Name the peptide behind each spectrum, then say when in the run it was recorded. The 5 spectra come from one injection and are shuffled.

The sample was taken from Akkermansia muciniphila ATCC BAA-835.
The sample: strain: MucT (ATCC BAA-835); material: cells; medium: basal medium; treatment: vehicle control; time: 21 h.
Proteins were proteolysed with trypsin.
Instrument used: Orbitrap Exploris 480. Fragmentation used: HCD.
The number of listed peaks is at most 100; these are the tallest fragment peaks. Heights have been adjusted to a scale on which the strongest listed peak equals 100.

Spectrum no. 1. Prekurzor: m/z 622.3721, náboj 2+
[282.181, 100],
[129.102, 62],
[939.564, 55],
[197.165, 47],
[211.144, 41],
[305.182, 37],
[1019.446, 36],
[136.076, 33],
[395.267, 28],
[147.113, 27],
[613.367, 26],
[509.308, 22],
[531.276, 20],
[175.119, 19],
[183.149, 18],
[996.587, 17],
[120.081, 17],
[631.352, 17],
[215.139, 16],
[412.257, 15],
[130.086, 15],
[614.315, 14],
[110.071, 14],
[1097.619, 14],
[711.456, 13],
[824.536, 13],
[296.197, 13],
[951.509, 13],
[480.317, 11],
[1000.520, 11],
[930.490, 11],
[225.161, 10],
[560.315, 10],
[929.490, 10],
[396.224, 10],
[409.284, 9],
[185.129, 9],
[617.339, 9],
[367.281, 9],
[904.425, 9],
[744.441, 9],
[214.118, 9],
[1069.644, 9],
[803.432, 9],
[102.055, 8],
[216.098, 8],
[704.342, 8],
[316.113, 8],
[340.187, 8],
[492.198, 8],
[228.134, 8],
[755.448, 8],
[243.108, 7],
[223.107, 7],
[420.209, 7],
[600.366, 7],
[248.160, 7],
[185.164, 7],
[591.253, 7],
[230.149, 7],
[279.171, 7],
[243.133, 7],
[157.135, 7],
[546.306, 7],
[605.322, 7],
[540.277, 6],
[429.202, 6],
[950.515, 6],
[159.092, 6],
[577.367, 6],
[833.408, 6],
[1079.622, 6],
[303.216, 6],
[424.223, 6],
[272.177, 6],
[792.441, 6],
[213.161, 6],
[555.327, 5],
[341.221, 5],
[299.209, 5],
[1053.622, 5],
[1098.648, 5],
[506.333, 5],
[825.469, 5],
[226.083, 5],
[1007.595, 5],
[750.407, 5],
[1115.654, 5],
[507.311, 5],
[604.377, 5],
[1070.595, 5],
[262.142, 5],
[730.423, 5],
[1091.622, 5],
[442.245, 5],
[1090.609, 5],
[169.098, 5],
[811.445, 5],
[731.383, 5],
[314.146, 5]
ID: TNIRLLLDGTK
P(correct): 0.99
Explained peaks: {"129.10": "y1-H2O", "130.09": "y1-NH3", "147.11": "y1", "216.10": "b2", "230.15": "y2-H2O", "248.16": "y2", "305.18": "y3", "420.21": "y4", "613.37": "p-H2O 2+", "711.46": "b6", "824.54": "b7", "939.56": "b8", "996.59": "b9", "1069.64": "a10", "1079.62": "b10-H2O", "1097.62": "b10"}
Eluted at 26.2 min

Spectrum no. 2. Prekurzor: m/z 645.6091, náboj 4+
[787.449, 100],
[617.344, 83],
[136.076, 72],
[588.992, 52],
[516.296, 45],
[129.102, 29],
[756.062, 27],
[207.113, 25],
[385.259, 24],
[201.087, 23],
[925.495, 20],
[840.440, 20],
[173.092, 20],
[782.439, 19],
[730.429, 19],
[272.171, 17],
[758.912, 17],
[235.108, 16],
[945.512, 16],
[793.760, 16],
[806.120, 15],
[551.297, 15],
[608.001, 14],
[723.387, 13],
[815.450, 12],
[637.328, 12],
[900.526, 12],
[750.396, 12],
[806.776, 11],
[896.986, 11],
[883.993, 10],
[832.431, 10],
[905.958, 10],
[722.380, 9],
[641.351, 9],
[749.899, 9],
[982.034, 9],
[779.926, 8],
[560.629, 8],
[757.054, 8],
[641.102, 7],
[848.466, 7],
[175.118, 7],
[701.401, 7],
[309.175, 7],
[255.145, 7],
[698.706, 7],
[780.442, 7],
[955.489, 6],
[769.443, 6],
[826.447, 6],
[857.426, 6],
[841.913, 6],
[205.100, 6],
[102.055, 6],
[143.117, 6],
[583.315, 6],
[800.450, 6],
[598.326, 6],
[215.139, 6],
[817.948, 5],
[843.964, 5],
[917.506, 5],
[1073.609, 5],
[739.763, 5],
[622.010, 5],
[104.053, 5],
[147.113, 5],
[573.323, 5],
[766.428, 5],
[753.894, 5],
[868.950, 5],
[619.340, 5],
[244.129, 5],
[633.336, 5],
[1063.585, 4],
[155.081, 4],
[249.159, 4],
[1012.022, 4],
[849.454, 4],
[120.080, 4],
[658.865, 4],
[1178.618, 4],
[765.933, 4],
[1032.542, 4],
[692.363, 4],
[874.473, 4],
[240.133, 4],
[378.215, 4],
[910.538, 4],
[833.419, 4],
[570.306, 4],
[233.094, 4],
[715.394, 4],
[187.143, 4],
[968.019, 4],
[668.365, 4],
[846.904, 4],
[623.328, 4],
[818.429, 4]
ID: YAELRAQLKAEKDYIGLTMLPR
P(correct): 0.99
Explained peaks: {"102.06": "E immonium", "104.05": "M immonium", "136.08": "Y immonium", "173.09": "internal AE-CO", "175.12": "y1", "187.14": "internal LT-CO", "201.09": "internal AE", "205.10": "internal TM-CO", "207.11": "a2", "215.14": "internal LT", "233.09": "internal TM", "235.11": "b2", "244.13": "internal KD", "255.15": "y2-NH3", "272.17": "y2", "309.18": "y5 2+", "385.26": "y3", "516.30": "y4", "560.63": "b14 3+", "598.33": "b15 3+", "617.34": "y5", "633.34": "b5", "641.10": "p-H2O 4+", "641.35": "p-NH3 4+", "701.40": "b12 2+", "730.43": "y6", "749.90": "b13-H2O 2+", "750.40": "b13-NH3 2+", "753.89": "y13 2+", "758.91": "b13 2+", "769.44": "y7-H2O", "782.44": "y20 3+", "787.45": "y7", "806.12": "y21 3+", "817.95": "y14 2+", "832.43": "b7", "840.44": "b14 2+", "896.99": "b15 2+", "900.53": "y8", "925.50": "b16 2+", "945.51": "b8", "982.03": "b17 2+", "1063.59": "y9", "1073.61": "b9", "1178.62": "y10"}
Eluted at 31.1 min

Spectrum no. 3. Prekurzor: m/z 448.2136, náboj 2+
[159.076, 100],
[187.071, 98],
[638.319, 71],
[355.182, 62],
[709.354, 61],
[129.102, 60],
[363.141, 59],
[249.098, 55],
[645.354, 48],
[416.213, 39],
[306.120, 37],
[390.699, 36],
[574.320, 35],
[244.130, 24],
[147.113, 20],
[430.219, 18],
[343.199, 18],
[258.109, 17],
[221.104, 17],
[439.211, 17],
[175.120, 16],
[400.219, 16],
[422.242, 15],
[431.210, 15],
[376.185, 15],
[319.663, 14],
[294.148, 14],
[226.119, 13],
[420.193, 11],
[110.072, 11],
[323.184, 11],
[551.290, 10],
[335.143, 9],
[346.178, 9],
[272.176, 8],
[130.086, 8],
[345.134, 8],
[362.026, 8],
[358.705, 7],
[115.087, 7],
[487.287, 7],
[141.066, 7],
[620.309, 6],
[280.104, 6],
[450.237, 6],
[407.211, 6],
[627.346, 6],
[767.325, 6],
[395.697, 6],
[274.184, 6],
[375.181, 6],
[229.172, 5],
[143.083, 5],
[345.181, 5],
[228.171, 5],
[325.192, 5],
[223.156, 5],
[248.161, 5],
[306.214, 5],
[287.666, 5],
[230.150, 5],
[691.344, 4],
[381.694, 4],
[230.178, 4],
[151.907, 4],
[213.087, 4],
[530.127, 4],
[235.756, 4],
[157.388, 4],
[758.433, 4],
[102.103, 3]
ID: DAASEKM[+15.9949]K
P(correct): 0.99
Explained peaks: {"115.09": "internal AA-CO", "129.10": "y1-H2O", "130.09": "y1-NH3", "143.08": "internal AA", "147.11": "y1", "159.08": "a2", "187.07": "b2", "230.15": "y2-CH4SO", "258.11": "b3", "287.67": "y5-CH4SO 2+", "294.15": "y2", "319.66": "y5 2+", "323.18": "y6-CH4SO 2+", "346.18": "y6-H2O 2+", "355.18": "y6 2+", "381.69": "y7-H2O 2+", "390.70": "y7 2+", "416.21": "p-CH4SO 2+", "422.24": "y3", "439.21": "p-H2O 2+", "487.29": "y4-CH4SO", "551.29": "y4", "574.32": "y5-CH4SO", "620.31": "y5-H2O", "638.32": "y5", "645.35": "y6-CH4SO", "691.34": "y6-H2O", "709.35": "y6"}
Eluted at 5.5 min

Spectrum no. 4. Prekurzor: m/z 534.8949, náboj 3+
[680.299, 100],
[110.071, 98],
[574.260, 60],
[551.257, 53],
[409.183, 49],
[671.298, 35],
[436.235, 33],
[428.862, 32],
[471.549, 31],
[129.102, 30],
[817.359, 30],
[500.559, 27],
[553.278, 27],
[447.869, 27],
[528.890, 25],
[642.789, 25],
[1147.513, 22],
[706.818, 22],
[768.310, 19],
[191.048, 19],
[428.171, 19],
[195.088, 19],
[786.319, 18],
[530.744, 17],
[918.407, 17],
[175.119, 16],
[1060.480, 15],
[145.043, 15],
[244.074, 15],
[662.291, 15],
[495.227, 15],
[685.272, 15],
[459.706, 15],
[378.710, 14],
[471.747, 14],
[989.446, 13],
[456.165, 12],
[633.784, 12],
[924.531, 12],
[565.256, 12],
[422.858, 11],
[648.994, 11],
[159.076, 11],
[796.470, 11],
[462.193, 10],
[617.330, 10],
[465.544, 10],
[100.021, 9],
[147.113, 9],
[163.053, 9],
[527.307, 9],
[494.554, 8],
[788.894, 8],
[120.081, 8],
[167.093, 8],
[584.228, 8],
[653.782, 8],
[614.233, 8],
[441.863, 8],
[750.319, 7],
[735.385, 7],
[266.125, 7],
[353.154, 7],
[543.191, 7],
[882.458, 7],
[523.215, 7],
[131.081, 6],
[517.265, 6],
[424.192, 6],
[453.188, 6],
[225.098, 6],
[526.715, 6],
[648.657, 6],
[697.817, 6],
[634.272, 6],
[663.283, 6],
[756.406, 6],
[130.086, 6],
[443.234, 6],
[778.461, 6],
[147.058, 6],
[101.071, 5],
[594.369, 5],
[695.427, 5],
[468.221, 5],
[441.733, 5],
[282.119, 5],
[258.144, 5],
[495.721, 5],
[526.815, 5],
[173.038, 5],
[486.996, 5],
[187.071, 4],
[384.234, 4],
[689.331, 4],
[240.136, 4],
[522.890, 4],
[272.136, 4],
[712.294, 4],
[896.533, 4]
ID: CSAGHSAATHEDFNR
P(correct): 0.99
Explained peaks: {"110.07": "H immonium", "120.08": "F immonium", "131.08": "internal SA-CO", "159.08": "internal SA", "163.05": "a2", "167.09": "internal GH-CO", "173.04": "b2-H2O", "175.12": "y1", "191.05": "b2", "195.09": "internal GH", "225.10": "internal HS", "244.07": "b3-H2O", "266.13": "internal AGH", "272.14": "y2-NH3", "282.12": "internal GHS", "353.15": "internal SAGH", "409.18": "y6 2+", "428.17": "a5", "436.24": "y3", "447.87": "y12 3+", "453.19": "b10-H2O 2+", "456.17": "b5", "459.71": "y7 2+", "462.19": "b10 2+", "471.55": "y13 3+", "495.23": "y8 2+", "500.56": "y14 3+", "526.72": "b11 2+", "528.89": "p-H2O 3+", "530.74": "y9 2+", "551.26": "y4", "565.26": "y10-H2O 2+", "574.26": "y10 2+", "584.23": "b12 2+", "614.23": "b7", "633.78": "y11-H2O 2+", "634.27": "y11-NH3 2+", "642.79": "y11 2+", "662.29": "y5-H2O", "671.30": "y12 2+", "680.30": "y5", "685.27": "b8", "697.82": "y13-H2O 2+", "706.82": "y13 2+", "768.31": "b9-H2O", "786.32": "b9", "817.36": "y6", "918.41": "y7", "989.45": "y8", "1060.48": "y9", "1147.51": "y10"}
Probably co-isolated: LNRPITTQK [z=2] - y1 147.11, b3 384.23, b5 594.37, b7 796.47, b8 924.53
Eluted at 8.3 min

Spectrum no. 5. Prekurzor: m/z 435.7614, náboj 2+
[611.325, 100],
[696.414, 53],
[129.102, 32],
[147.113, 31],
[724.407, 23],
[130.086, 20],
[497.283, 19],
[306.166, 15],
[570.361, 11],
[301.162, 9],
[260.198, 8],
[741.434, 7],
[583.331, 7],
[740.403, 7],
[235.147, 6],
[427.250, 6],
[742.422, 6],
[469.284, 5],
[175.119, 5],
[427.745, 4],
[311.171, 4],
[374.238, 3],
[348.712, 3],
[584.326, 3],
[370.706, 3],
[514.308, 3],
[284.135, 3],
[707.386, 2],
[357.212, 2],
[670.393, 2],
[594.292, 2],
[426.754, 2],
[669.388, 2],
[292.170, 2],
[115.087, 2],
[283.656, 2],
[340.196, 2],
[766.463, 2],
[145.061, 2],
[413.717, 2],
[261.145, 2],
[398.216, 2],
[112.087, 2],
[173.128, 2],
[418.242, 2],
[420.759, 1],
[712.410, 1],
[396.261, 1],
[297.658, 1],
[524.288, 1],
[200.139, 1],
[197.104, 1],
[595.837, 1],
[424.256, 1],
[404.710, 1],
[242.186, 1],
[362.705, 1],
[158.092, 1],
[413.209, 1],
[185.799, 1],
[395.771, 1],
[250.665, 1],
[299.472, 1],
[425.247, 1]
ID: SGRPVNIK
P(correct): 0.99
Explained peaks: {"112.09": "R-NH3 immonium", "129.10": "y1-H2O", "130.09": "y1-NH3", "145.06": "b2", "147.11": "y1", "242.19": "y2-H2O", "260.20": "y2", "284.14": "b3-NH3", "301.16": "b3", "306.17": "b6 2+", "311.17": "internal PVN", "357.21": "y3-NH3", "362.71": "b7 2+", "374.24": "y3", "398.22": "b4", "424.26": "internal PVNI", "426.75": "p-H2O 2+", "427.25": "p-NH3 2+", "469.28": "a5", "497.28": "b5", "570.36": "y5", "583.33": "a6", "594.29": "b6-NH3", "611.33": "b6", "696.41": "a7", "707.39": "b7-NH3", "724.41": "b7", "766.46": "y7-NH3"}
Eluted at 8.0 min